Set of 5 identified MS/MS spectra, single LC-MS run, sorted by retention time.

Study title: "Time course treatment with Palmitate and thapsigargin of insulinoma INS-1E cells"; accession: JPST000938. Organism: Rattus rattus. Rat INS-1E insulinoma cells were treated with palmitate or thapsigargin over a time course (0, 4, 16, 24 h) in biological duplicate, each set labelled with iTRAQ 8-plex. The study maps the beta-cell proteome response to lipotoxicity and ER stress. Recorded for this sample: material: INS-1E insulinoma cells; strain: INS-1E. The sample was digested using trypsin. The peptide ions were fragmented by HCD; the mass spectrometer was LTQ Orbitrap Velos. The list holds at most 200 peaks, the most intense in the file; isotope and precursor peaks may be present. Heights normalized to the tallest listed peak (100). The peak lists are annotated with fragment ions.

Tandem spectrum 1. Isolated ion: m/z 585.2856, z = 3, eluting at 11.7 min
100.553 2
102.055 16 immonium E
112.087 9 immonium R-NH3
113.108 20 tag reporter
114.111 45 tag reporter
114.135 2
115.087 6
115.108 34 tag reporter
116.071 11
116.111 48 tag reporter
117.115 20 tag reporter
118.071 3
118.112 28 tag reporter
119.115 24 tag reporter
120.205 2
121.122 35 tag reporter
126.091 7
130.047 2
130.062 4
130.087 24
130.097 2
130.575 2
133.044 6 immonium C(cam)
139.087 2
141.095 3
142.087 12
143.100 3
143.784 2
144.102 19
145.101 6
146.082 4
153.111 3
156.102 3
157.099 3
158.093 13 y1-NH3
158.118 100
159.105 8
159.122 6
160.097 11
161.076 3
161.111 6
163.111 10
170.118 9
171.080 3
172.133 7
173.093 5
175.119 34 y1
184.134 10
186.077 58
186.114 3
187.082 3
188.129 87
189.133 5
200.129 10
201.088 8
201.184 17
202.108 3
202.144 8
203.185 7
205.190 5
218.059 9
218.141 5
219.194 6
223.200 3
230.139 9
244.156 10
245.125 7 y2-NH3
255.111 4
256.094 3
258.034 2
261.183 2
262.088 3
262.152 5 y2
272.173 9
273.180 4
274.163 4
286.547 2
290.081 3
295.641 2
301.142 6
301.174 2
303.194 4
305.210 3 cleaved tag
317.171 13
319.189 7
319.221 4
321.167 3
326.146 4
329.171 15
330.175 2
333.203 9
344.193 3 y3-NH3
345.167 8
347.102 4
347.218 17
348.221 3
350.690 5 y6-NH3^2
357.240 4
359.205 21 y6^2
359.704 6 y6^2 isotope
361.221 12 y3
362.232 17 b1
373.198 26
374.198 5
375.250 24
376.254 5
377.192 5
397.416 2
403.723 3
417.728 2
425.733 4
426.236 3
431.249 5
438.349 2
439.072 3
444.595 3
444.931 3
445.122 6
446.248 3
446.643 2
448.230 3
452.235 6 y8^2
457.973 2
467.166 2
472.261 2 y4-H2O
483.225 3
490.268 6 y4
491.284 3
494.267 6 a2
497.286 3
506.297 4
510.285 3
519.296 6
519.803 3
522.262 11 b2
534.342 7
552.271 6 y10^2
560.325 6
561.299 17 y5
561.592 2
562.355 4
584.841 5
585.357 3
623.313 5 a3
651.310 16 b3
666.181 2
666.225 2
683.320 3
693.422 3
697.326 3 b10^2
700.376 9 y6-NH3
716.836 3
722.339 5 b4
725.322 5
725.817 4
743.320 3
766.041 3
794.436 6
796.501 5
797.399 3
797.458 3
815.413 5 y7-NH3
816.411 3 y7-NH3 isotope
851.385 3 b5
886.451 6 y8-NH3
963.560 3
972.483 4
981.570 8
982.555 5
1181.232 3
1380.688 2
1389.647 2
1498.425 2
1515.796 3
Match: (+304.21)-GC(+57.02)EAEADRAEVSR - 99%
Mods: an iTRAQ 8-plex tag on the N-terminus and carbamidomethylation on C2
Formula: C62[13C]7H116N23[15N]O27S
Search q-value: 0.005

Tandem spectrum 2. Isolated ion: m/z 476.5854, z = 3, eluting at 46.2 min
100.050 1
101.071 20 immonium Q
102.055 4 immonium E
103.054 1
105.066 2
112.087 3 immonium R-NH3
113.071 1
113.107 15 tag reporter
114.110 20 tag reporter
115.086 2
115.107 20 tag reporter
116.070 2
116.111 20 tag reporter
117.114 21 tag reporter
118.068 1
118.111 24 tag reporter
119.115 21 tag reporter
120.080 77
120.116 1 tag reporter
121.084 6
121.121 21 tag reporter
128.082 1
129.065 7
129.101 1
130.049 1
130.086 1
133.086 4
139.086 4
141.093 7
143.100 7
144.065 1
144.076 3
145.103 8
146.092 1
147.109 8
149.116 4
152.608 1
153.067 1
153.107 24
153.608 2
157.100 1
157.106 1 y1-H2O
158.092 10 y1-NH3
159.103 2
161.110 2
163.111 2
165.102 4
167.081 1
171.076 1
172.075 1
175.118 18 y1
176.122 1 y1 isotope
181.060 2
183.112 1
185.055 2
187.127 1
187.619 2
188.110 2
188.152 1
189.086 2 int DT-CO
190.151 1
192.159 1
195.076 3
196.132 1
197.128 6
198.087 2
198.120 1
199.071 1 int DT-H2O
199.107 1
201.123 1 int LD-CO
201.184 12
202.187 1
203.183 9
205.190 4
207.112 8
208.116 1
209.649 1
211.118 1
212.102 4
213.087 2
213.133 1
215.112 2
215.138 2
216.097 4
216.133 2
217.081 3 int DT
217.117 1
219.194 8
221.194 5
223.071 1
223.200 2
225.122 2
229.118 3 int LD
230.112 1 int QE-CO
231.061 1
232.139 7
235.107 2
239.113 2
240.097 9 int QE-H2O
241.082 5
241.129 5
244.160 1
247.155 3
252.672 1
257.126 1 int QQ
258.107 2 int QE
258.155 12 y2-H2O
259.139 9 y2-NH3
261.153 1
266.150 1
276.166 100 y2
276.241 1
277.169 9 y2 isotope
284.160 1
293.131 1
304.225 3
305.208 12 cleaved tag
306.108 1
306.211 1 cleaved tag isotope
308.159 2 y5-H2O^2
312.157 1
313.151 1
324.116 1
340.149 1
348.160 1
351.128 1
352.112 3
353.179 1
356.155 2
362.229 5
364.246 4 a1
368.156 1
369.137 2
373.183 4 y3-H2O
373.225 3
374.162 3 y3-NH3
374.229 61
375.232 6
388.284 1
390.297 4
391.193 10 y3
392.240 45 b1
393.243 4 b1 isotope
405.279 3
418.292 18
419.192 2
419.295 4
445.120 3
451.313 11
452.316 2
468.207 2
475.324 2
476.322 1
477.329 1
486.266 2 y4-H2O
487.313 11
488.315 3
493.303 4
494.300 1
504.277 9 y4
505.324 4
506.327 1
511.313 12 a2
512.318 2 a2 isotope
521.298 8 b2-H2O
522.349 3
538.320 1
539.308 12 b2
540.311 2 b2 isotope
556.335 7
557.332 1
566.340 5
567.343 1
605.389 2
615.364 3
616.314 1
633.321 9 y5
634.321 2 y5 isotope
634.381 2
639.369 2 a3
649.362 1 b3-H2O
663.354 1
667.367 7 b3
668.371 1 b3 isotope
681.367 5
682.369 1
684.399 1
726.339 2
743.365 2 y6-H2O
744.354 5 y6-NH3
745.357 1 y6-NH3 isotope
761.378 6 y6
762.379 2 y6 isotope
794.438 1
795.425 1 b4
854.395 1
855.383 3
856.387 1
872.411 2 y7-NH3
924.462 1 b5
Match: (+304.21)-SFQQELDTR - 99%
Mods: an iTRAQ 8-plex tag on the N-terminus
Formula: C54[13C]7H98N17[15N]O21
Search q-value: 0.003
Protein match: Translin-associated protein X (Tsnax, Q9JHB5)

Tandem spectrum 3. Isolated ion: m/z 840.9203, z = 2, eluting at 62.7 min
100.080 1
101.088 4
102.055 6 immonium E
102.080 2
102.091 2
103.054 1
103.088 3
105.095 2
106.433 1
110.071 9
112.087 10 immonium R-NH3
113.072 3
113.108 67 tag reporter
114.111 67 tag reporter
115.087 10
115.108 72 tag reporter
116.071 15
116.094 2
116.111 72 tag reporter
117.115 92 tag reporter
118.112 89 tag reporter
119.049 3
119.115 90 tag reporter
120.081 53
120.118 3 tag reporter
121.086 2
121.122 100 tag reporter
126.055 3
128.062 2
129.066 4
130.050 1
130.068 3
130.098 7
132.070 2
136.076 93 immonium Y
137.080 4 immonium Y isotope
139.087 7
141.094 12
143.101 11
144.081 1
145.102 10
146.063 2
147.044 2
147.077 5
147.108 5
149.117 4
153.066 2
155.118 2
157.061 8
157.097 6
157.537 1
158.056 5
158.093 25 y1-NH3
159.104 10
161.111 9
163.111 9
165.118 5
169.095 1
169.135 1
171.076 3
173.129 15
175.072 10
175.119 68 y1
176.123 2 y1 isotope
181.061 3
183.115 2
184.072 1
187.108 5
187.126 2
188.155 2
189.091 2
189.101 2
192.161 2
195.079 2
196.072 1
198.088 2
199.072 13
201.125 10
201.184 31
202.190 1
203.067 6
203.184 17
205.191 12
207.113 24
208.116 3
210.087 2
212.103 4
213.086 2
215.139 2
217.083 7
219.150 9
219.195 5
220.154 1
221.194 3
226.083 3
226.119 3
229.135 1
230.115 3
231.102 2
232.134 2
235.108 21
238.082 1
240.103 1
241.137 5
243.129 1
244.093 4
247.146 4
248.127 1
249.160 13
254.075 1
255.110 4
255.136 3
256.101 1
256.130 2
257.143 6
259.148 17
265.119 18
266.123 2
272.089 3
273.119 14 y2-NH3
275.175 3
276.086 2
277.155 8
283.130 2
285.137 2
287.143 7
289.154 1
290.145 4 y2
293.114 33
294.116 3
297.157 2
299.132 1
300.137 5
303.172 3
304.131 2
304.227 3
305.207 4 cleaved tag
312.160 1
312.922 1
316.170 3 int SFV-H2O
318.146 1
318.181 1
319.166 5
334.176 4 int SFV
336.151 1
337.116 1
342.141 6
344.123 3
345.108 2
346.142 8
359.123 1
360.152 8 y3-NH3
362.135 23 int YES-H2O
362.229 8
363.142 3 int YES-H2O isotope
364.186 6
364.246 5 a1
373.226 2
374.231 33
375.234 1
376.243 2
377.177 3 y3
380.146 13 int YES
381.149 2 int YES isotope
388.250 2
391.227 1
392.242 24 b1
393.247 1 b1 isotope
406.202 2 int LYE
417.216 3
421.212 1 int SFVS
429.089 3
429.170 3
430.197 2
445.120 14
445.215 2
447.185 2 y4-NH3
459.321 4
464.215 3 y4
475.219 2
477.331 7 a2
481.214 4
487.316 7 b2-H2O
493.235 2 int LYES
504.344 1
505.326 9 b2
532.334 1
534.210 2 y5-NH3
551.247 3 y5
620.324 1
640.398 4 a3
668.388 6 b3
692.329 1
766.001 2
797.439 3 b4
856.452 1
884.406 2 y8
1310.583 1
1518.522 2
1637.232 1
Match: (+304.21)-SLYESFVSSSDR - 99%
Mods: an iTRAQ 8-plex tag on the N-terminus
Formula: C66[13C]7H113N18[15N]O26
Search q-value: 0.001

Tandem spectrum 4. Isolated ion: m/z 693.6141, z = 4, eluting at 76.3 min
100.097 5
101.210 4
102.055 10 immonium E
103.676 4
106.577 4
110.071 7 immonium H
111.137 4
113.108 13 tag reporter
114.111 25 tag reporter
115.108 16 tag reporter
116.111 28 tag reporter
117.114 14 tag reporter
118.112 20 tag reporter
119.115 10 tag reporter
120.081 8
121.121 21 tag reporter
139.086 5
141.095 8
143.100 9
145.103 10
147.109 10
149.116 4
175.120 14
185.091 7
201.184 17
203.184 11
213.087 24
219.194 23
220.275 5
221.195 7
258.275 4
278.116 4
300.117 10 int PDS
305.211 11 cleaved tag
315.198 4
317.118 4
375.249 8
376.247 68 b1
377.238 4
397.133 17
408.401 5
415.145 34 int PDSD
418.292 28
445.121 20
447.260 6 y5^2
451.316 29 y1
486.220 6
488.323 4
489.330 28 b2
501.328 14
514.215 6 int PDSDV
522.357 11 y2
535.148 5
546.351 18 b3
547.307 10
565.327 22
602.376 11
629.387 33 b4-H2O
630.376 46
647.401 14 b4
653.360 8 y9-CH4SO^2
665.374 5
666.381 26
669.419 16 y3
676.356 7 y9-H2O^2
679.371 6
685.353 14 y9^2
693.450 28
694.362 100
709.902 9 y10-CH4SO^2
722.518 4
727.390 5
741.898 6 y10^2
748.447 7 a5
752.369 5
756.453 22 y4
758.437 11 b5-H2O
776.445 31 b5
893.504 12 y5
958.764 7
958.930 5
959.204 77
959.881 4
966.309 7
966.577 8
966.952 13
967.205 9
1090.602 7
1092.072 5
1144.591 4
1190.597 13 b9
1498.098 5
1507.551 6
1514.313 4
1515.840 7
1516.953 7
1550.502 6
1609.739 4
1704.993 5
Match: (+304.21)-AIGTEPDSDVLSEIM(+15.99)HSFAK(+304.21) - 99%
Mods: an iTRAQ 8-plex tag on the N-terminus, oxidation on M15 and an iTRAQ 8-plex tag on K20
Formula: C107[13C]14H195N29[15N]2O40S
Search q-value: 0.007
Protein match: Importin 5 (Ipo5, A0ABK0LAL4)

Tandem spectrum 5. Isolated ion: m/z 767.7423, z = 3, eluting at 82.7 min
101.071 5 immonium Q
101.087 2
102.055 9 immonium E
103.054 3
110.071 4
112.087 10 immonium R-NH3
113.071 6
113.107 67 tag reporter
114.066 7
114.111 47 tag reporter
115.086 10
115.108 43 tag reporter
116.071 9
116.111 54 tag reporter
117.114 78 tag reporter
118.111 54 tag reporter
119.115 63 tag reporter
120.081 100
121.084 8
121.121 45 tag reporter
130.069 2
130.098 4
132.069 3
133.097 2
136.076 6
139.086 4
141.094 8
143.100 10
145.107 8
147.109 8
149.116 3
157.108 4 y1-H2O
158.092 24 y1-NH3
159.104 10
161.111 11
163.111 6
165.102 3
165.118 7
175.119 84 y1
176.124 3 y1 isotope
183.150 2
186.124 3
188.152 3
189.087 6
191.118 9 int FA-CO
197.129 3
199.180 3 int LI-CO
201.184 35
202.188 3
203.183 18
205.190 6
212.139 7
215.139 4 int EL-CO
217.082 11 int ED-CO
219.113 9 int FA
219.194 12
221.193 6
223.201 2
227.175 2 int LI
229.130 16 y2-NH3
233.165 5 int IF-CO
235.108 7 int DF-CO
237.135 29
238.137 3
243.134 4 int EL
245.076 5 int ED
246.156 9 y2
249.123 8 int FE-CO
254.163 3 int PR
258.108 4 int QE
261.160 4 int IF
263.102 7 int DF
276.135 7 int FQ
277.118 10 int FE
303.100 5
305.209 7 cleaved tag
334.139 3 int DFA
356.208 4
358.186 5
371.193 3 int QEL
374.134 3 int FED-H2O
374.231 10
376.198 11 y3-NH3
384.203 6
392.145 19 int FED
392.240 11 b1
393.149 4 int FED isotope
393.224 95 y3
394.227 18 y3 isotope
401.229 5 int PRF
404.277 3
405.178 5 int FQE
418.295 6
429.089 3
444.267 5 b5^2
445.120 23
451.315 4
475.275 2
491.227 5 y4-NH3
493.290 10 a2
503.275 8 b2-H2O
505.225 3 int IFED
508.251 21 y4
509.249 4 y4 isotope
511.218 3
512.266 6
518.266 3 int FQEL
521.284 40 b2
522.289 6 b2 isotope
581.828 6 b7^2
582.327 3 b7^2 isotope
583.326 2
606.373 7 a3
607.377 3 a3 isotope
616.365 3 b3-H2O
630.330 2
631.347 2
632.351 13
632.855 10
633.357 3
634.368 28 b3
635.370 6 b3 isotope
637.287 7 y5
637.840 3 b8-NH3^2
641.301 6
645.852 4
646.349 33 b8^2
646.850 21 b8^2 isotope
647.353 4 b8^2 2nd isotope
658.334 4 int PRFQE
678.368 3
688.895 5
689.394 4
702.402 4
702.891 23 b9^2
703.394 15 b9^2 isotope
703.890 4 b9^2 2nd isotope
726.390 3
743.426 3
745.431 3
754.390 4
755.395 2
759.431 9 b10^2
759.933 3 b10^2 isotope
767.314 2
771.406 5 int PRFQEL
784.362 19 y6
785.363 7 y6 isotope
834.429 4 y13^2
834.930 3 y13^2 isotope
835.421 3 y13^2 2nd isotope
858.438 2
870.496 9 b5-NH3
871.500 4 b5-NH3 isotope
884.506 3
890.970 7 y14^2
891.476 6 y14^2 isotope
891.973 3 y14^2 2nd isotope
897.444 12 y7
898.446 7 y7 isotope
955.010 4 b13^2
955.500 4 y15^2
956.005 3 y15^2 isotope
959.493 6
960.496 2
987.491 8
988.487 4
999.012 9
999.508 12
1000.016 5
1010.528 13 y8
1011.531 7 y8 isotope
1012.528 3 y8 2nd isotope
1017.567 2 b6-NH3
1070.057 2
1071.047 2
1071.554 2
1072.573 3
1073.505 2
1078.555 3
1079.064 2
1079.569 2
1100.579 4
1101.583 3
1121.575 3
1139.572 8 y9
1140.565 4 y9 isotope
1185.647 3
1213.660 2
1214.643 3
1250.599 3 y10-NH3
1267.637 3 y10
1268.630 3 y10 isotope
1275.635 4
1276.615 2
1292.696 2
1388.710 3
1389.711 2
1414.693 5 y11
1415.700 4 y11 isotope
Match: (+304.21)-SELPRFQELIFEDFAR - 99%
Mods: an iTRAQ 8-plex tag on the N-terminus
Formula: C99[13C]7H161N26[15N]O30
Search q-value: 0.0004